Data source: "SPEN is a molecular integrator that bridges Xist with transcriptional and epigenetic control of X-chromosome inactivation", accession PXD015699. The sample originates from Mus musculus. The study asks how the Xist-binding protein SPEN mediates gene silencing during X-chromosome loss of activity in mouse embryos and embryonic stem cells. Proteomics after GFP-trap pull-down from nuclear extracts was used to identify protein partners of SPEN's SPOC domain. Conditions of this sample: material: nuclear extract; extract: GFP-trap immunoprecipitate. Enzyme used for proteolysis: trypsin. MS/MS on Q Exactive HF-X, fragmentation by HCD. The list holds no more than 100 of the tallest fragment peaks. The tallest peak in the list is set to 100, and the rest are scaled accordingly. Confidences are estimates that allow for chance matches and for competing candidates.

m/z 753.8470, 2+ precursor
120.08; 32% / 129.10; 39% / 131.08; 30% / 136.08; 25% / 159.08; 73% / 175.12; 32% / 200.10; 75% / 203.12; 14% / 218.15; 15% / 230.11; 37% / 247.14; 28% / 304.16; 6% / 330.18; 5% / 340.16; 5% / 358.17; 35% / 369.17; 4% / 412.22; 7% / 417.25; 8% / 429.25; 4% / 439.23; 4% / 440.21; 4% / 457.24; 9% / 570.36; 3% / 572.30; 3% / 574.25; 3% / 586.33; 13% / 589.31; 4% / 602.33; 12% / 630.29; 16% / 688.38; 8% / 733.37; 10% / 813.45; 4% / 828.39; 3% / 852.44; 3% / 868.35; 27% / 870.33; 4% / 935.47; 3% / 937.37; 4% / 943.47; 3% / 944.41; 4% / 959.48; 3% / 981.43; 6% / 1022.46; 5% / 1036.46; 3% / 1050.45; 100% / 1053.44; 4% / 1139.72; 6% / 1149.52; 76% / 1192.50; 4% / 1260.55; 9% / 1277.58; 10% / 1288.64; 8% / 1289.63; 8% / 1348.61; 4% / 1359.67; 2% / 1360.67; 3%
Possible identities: no confident match
Neutral mass: 1505.679 Da